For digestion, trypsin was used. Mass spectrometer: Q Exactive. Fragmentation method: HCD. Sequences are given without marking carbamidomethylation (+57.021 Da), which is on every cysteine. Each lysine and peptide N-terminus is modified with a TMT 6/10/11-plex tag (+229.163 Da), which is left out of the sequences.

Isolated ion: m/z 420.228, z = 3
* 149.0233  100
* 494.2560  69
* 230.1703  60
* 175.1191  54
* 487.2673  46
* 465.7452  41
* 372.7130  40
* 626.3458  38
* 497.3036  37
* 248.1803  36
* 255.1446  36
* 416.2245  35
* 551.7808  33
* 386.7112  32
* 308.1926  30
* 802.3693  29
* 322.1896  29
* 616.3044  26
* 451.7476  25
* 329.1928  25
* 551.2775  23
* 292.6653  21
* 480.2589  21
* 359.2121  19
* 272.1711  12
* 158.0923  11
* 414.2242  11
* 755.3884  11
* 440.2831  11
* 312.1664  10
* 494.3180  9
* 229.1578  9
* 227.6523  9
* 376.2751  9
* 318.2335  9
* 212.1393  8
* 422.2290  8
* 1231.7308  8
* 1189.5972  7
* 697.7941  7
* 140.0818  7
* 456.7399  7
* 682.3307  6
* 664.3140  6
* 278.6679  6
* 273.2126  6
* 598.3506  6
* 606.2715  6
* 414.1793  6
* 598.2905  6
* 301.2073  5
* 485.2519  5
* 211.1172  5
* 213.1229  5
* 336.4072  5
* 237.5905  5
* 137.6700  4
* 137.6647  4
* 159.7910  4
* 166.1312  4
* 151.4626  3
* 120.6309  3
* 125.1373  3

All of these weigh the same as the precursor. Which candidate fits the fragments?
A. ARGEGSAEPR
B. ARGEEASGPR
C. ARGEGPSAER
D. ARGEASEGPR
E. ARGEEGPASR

Answer: B
b and y ion matches: 8 for A, 14 for B, 6 for C, 10 for D and 8 for E.

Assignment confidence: 99%
Assigned peaks: y1-NH3 158.0923, y1 175.1191, b2++ 229.1578, whole tag 230.1703, y2-NH3 255.1446, y2 272.1711, a1 273.2126, b1 301.2073, y3-NH3 312.1664, b4++ 322.1896, y3 329.1928, b5++ 386.7112, precursor-H2O+++ 414.2242, y4 416.2245, b6++ 422.2290, b2-NH3 440.2831, b7-H2O++ 456.7399, b7++ 465.7452, b8-H2O++ 485.2519, y5 487.2673, b8++ 494.2560, b3-NH3 497.3036, y6-H2O 598.2905, y6 616.3044, b4-NH3 626.3458, b5-NH3 755.3884, y8 802.3693